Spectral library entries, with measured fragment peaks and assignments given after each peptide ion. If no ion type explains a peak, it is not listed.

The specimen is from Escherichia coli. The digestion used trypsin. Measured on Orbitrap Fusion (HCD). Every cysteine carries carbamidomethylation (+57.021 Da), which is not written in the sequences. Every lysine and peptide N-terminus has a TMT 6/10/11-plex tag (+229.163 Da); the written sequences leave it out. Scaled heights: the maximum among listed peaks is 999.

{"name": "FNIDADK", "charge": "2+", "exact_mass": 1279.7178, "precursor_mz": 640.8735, "mz": [349.250, 376.282, 377.245, 463.292, 491.287, 491.309, 562.345, 576.376, 604.371, 631.867, 632.359, 677.372, 719.398, 790.450, 887.470, 904.498, 905.461], "int": [198, 999, 333, 77, 409, 98, 644, 192, 202, 85, 240, 331, 661, 159, 58, 297, 559], "annotation": ["a1", "y1", "b1", "a2", "b2", "y2", "y3", "a3", "b3", "prec-H2O^2", "prec-NH3^2", "y4", "b4", "y5", "y6-NH3", "y6", "b6"]}
Assignment confidence: 99%